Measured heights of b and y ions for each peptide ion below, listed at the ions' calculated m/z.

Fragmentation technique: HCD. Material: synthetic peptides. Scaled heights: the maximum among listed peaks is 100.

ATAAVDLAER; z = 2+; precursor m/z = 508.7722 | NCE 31
173.092; 48 b2+
175.119; 34 y1+
244.129; 17 b3+
304.162; 8 y2+
315.166; 31 b4+
351.693; 7 y6++
375.199; 23 y3+
414.235; 5 b5+
488.283; 39 y4+
603.310; 100 y5+
702.378; 87 y6+
773.415; 71 y7+
844.452; 93 y8+

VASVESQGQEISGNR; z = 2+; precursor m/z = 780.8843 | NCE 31
171.113; 28 b2+
175.119; 9 y1+
258.145; 31 b3+
289.162; 4 y2+
346.183; 21 y3+
357.213; 3 b4+
433.215; 47 y4+
486.256; 5 b5+
494.744; 2 y9++
538.260; 2 y10++
546.299; 33 y5+
573.288; 2 b6+
602.781; 1 y11++
675.342; 24 y6+
701.346; 2 b7+
803.401; 14 y7+
860.422; 93 y8+
988.481; 32 y9+
1015.469; 2 b10+
1075.513; 100 y10+
1204.555; 80 y11+
1303.624; 13 y12+
1390.656; 21 y13+
1461.693; 3 y14+

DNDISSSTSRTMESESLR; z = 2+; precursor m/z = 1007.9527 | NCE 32
175.119; 22 y1+
230.077; 6 b2+
345.104; 28 b3+
375.235; 17 y3+
591.310; 17 y5+
835.904; 100 y15++
950.439; 100 y17++
952.440; 6 y8+
1424.596; 6 b13+

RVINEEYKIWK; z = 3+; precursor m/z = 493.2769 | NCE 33
147.113; 44 y1+
242.156; 2 b4++
256.177; 43 b2+
287.689; 3 y4++
306.677; 4 b5++
333.192; 73 y2+
369.221; 13 y5++
369.261; 60 b3+
446.276; 44 y3+
483.304; 100 b4+
498.263; 3 y7++
516.777; 2 b8++
555.285; 2 y8++
573.319; 23 b9++
574.371; 28 y4+
612.346; 88 b5+
666.359; 5 b10++
737.434; 32 y5+
741.389; 64 b6+
866.477; 10 y6+
904.452; 34 b7+
995.520; 4 y7+
1032.547; 12 b8+
1109.563; 2 y8+
1145.631; 2 b9+

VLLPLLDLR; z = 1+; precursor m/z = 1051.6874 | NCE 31
175.119; 19 y1+
213.160; 5 b2+
288.203; 100 y2+
403.230; 5 y3+
423.297; 5 b4+
536.381; 7 b5+
726.451; 8 y6+
764.492; 3 b7+
839.535; 3 y7+

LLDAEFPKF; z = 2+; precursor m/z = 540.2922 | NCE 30
166.086; 6 y1+
227.175; 32 b2+
294.181; 8 y2+
342.202; 13 b3+
391.234; 62 y3+
413.239; 2 b4+
538.302; 16 y4+
667.345; 7 y5+
738.382; 17 y6+
853.409; 100 y7+
966.493; 26 y8+